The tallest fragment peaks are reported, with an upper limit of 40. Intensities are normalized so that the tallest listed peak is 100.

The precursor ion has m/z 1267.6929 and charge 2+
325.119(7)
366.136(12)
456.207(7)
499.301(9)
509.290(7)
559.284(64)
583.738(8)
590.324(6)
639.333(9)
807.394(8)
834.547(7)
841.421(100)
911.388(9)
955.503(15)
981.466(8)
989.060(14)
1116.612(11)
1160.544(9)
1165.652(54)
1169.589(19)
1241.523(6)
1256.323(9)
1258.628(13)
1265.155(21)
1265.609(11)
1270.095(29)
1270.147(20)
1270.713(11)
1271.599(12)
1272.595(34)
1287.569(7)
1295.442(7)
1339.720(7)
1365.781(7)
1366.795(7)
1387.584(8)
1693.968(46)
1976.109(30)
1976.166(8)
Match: ILRPGLAITEMAVSQLPGQPSAVW (prob. 0.90)
Elemental formula: C115H188N30O32S; Calculated mass: 2533.3727 Da; Share of listed intensity explained: 50%; Peptide ends: one end was not made by the enzyme; Order taken from the database: I1-I8, T9-M11, A12-V13, S14-L16, P17-Q19, P20-V23
What each peak is:
- 559.284: y5+
- 841.421: y8+
- 1169.589: y11+
- 1339.720: y13+
- 834.547: b8+
- 1365.781: b13+
- 1693.968: b16+
- 1976.109: b19+
- 1165.652: b23++
- 1366.795: b13+ isotope

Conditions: Organism: Arabidopsis thaliana. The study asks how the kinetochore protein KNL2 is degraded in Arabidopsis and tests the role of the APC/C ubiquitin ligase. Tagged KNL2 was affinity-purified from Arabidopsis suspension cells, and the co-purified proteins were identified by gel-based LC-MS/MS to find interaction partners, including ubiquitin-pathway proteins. Experimental condition: extract: IgG bead affinity purification, in-gel tryptic digest. The digest was prepared with trypsin. The mass spectrometer was maXis.